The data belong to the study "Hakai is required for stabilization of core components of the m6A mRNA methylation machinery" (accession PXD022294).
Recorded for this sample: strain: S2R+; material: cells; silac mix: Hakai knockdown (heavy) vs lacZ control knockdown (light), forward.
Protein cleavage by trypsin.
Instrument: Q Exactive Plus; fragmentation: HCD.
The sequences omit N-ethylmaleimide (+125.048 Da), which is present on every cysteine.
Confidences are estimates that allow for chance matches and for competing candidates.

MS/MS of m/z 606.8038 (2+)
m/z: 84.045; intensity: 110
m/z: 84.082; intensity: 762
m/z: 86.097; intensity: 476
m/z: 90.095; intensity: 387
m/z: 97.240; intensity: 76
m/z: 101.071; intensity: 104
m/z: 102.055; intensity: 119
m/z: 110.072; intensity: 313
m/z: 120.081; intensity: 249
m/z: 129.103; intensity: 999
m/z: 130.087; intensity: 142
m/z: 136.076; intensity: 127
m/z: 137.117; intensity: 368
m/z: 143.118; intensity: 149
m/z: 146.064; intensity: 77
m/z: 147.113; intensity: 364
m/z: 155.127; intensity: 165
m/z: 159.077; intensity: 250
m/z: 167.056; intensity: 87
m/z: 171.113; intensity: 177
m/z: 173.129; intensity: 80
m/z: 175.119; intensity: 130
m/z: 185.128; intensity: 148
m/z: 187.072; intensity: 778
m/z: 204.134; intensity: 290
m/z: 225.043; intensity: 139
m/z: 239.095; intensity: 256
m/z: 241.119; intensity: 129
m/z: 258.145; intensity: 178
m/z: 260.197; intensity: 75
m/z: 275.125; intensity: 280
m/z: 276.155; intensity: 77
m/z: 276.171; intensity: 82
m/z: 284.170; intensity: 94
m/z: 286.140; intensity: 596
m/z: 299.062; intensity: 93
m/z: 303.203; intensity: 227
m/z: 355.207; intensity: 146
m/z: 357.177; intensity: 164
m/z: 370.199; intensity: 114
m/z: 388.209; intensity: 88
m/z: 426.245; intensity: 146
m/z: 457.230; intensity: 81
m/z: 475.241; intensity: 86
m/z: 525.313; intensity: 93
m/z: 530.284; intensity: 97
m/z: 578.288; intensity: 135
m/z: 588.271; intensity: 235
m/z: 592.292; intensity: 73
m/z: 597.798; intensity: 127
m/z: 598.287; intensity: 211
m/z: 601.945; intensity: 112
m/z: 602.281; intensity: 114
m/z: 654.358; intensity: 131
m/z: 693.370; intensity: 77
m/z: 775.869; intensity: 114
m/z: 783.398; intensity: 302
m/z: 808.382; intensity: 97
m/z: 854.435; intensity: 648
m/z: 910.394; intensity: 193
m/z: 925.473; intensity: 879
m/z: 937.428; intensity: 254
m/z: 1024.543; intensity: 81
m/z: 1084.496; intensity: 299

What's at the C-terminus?
Lysine [K].

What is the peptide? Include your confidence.
- KFEEFNDVGK - very likely

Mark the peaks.
84.05	immonium E-H2O
84.08	immonium K-NH3
102.06	immonium E
120.08	immonium F
129.10	y1-H2O
130.09	y1-NH3
147.11	y1
204.13	y2
276.17	b2
303.20	y3
597.80	prec-H2O++
598.29	prec-NH3++
808.38	y7
910.39	b7
937.43	y8
1084.50	y9

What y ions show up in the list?
y1, y2, y3, y7, y8 and y9.